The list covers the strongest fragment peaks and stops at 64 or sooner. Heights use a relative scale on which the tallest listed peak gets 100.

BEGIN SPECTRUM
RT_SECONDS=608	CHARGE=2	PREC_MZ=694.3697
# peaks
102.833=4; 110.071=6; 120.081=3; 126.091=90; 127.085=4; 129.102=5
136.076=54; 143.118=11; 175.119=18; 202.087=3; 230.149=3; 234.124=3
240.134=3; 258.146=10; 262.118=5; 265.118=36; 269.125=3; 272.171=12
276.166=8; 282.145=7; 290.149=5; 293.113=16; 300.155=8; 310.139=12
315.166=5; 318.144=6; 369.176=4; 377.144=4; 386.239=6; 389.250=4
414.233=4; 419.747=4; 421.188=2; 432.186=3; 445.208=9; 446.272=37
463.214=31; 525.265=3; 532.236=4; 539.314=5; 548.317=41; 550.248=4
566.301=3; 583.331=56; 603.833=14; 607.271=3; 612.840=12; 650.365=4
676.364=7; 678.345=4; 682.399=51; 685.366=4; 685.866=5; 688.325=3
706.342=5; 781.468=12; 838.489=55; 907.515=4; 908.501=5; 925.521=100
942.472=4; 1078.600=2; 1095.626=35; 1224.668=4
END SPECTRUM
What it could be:
  YEK[Acetyl]SGVVHGLTR: 0.99
Mods: acetylation on K3 | Elemental formula: C61H98N18O19 | Theoretical neutral mass: 1386.7256 Da | Precursor error: -0.5 ppm | Explained intensity: 89% | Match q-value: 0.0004 | From protein: Threonine--tRNA ligase (thrS, Q9L278) | Location: 383-394 | Taxon: Streptomyces coelicolor | Observed mass: 1386.725 Da | Stretches of unproven order: none
Identified fragments: [(925.521, "y9"), (126.091, "imm(K(ac)-NH3)"), (583.331, "y5"), (838.489, "y8"), (136.076, "imm(Y)"), (682.399, "y6"), (548.317, "y10²⁺"), (446.272, "y4"), (265.118, "a2"), (1095.626, "y10"), (463.214, "b3"), (175.119, "y1"), (293.113, "b2"), (603.833, "y11-H2O²⁺"), (612.840, "y11²⁺"), (781.468, "y7"), (143.118, "imm(K(ac))"), (258.146, "K[Acetyl]S internal"), (445.208, "b3-H2O"), (276.166, "y2"), (300.155, "EK[Acetyl] internal"), (282.145, "EK[Acetyl]-H2O internal"), (110.071, "imm(H)"), (539.314, "y10-H2O²⁺"), (908.501, "y9-NH3"), (685.866, "prec-H2O²⁺+i"), (706.342, "b6"), (315.166, "K[Acetyl]SG internal"), (942.472, "b8"), (685.366, "prec-H2O²⁺"), (414.233, "K[Acetyl]SGV internal"), (550.248, "b4"), (419.747, "y8²⁺"), (678.345, "a6"), (907.515, "y9-H2O"), (1224.668, "y11"), (532.236, "b4-H2O"), (389.250, "y3"), (566.301, "y5-NH3"), (607.271, "b5"), (230.149, "K[Acetyl]S-CO internal"), (240.134, "K[Acetyl]S-H2O internal"), (688.325, "b6-H2O"), (1078.600, "y10-NH3")]

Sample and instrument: Sample origin: Streptomyces coelicolor. Sample details: strain: M145; material: mycelium cells; medium: TSB with 50 mM glucose; time: log phase, 2 days. Protease: trypsin. Spectra were acquired by HCD fragmentation; the instrument was Q Exactive HF-X.